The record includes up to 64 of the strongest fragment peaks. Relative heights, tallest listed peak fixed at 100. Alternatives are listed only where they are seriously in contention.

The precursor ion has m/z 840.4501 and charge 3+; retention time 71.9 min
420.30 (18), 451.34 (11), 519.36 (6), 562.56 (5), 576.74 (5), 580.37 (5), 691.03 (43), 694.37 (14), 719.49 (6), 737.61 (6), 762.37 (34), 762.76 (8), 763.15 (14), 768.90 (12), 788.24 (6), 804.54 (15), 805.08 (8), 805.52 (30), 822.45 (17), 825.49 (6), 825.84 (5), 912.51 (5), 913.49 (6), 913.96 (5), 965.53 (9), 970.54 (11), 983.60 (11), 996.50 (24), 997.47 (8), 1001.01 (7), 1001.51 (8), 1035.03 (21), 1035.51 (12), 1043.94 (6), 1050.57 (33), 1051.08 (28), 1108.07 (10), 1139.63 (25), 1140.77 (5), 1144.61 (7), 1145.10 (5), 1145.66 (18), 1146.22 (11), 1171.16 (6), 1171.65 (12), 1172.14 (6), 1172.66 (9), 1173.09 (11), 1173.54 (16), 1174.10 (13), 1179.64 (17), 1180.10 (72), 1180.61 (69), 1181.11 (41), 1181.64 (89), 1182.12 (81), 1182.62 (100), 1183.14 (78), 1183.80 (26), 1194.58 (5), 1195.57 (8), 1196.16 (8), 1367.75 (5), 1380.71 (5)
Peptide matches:
  [TMTpro]-DVAFSGDRVEGVAAFNEK[TMTpro]: 99%
Modified residues: a TMTpro tag on the N-terminus and a TMTpro tag on K18 | Precursor error: -1.1 ppm | Explained intensity: 28% | Bond coverage: 11 of 17 | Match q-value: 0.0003 | Species: Streptomyces formicae
Peak annotations:
- y1, 451.34
- y2, 580.37
- y3, 694.37
- y5, 912.51
- y6, 983.60
- y8, 1139.63
- y10, 1367.75
- y11 2+, 762.37
- y16 2+, 1001.51
- y17 2+, 1050.57
- b1, 420.30
- b2, 519.36
- b4, 737.61
- b7, 996.50
- b8 2+, 576.74
- b10, 1380.71
- b10 2+, 691.03
- b12 2+, 768.90
- b13 2+, 804.54
- b15 2+, 913.49
- b16 2+, 970.54
- b17 2+, 1035.03
- y15 2+ or y6-H2O, 965.53
- b7 isotope, 997.47
- y8 isotope, 1140.77

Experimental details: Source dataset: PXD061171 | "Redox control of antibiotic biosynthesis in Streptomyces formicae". Source organism: Streptomyces formicae. Recorded for this sample: material: whole-cell biomass; medium: SFM agar; time: 5 days growth. The digestion used trypsin. These are CID spectra acquired on Orbitrap Eclipse. MS2 resolution: low (0.5 m/z tolerance).